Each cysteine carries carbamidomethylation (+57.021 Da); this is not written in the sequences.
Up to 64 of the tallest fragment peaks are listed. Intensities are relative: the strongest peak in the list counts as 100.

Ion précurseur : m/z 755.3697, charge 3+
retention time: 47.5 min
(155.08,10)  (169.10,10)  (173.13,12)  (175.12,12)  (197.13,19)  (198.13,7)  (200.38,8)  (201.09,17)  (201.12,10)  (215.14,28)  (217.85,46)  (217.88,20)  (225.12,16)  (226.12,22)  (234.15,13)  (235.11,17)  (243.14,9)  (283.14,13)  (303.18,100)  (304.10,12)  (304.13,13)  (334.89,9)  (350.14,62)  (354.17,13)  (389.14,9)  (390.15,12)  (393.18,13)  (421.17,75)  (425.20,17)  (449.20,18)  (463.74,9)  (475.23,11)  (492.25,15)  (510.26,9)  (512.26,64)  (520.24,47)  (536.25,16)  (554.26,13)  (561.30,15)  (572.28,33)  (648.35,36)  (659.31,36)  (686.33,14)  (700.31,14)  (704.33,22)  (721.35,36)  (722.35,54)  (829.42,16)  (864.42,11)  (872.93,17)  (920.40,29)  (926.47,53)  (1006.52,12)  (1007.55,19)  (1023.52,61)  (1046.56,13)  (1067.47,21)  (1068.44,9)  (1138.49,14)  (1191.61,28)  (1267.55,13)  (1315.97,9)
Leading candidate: ADYAVPQGPSSPAPPGISPGDQR (0.99)
Mass error: +0.2 ppm
Matched intensity: 56%
Bond coverage: 12 of 22
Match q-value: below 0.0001
Protein: Neural proliferation, differentiation and control 1 (NPDC1, A0AAA9TY96)
Organism: Bos taurus
Annotated peaks:
m/z 175.12: y1
m/z 303.18: y2
m/z 475.23: y4
m/z 572.28: y5
m/z 659.31: y6
m/z 829.42: y8
m/z 926.47: y9
m/z 463.74: y9 2+
m/z 1023.52: y10
m/z 512.26: y10 2+
m/z 1191.61: y12
m/z 872.93: y18 2+
m/z 350.14: b3
m/z 421.17: b4
m/z 520.24: b5
m/z 554.26: y5-H2O
m/z 864.42: y18-NH3 2+
m/z 393.18: a4
m/z 155.08: internal GP
m/z 169.10: internal PA
m/z 173.13: internal IS-CO
m/z 197.13: internal VP
m/z 201.12: internal IS
m/z 226.12: internal PQ
m/z 235.11: internal YA
m/z 283.14: internal PQG
m/z 449.20: internal DYAV

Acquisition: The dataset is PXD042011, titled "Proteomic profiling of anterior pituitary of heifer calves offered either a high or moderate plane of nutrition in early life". Sampled organism(s): Bos taurus. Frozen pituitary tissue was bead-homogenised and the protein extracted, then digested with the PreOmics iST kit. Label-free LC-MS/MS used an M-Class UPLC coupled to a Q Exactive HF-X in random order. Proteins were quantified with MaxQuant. Recorded for this sample: material: anterior pituitary; treatment: high plane of nutrition; time: 21 weeks of age. Cleaved with trypsin. Fragment ions were generated by HCD.